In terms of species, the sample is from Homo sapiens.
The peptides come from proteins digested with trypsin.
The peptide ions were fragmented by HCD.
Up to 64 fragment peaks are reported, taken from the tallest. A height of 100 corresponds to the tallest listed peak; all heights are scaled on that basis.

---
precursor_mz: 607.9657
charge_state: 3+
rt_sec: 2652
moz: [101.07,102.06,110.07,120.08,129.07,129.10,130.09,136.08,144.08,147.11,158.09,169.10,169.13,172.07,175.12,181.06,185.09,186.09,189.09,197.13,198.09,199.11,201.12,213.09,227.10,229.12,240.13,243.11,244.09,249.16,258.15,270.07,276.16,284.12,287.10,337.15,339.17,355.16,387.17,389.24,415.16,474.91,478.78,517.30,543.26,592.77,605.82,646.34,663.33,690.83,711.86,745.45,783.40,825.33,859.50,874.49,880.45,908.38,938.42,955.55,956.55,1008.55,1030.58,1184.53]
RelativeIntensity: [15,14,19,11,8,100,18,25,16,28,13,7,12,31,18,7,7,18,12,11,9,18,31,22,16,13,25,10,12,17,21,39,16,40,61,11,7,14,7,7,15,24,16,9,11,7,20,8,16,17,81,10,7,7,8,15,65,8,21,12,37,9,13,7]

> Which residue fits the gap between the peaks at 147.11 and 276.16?
That is a gap of 129.05, so it matches glutamate (E) (residue mass 129.04).

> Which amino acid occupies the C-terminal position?
K (lysine).

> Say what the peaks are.
147.11 (y1), 276.16 (y2), 517.30 (y4), 646.34 (y5), 783.40 (y6), 880.45 (y7), 1008.55 (y8), 605.82 (y10++), 663.33 (y11++), 711.86 (y12++), 474.91 (y12+++), 172.07 (b1), 287.10 (b2), 129.10 (y1-H2O), 130.09 (y1-NH3), 258.15 (y2-H2O), 270.07 (b2-NH3), 144.08 (a1), 284.12 (int. PDA), 415.16 (int. PDAM), 543.26 (int. PDAMK), 101.07 (imm(Q)), 102.06 (imm(E)), 110.07 (imm(H))

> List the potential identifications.
[+43.0058]-QDLPDAMKPHEIQEK 0.98